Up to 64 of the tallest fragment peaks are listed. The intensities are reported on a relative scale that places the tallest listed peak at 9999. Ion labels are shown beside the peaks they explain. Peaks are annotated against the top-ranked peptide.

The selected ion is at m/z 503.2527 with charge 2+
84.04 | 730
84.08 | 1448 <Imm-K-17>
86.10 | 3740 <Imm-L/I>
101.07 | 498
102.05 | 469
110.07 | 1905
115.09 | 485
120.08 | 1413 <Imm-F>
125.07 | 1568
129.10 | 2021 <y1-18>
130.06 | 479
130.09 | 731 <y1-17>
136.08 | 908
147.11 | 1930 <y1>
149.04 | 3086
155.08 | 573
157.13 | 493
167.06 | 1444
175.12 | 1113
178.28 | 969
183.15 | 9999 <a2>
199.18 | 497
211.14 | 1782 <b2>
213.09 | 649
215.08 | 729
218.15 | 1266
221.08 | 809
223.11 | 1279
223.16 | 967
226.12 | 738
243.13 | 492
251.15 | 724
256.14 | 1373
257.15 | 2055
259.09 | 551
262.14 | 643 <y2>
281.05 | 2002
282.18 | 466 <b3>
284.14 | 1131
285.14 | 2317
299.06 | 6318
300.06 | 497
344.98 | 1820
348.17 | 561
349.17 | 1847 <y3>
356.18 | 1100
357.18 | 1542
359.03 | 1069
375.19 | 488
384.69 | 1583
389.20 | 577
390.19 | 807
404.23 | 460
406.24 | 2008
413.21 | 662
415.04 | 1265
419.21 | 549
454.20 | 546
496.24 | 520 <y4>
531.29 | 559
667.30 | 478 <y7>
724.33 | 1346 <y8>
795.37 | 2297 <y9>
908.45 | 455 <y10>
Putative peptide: PIAGGGGFSDK (99%)
Modified residues: none | Elemental formula: C44H68N12O15 | Theoretical neutral mass: 1004.4927 Da | Matched intensity: 36% | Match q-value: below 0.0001 | Precursor neutral mass: 1004.491 Da | Order not fixed by the main ion series: none

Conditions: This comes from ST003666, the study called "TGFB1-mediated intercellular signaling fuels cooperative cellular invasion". Taxon: Homo sapiens. Experimental condition: material: conditioned medium; strain: follower subpopulation. Proteins were proteolysed with trypsin. Fragment spectra were generated by HCD and measured on Thermo Orbitrap Fusion Lumos Tribrid.